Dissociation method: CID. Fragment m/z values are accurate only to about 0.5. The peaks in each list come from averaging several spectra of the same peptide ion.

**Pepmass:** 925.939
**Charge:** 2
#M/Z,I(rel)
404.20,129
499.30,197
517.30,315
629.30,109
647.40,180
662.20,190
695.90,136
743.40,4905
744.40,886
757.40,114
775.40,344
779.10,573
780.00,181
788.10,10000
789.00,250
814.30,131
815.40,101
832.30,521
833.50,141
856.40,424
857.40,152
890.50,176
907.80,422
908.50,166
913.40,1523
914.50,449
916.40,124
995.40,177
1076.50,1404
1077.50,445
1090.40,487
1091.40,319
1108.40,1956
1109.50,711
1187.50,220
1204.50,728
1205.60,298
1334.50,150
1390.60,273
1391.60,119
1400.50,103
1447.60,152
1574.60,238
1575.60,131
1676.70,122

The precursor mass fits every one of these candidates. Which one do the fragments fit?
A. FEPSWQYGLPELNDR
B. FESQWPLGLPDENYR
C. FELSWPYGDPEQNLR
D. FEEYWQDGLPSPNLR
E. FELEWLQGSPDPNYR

A, which is FEPSWQYGLPELNDR. The counts of b and y ions that match are 18 for A, 7 for B, 4 for C, 4 for D and 6 for E.

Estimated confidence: high, 99%
Peaks accounted for:
- y4, 517.30
- y6, 743.40
- y6 isotope, 744.40
- b6, 775.40
- y13^2+, 788.10
- y7, 856.40
- y7 isotope, 857.40
- y8, 913.40
- y8 isotope, 914.50
- b8, 995.40
- y9, 1076.50
- y9 isotope, 1077.50
- b9-H2O, 1090.40
- b9, 1108.40
- b9 isotope, 1109.50
- y10, 1204.50
- y11, 1390.60
- y11 isotope, 1391.60
- b12, 1447.60
- y13, 1574.60
- y13 isotope, 1575.60
- b14, 1676.70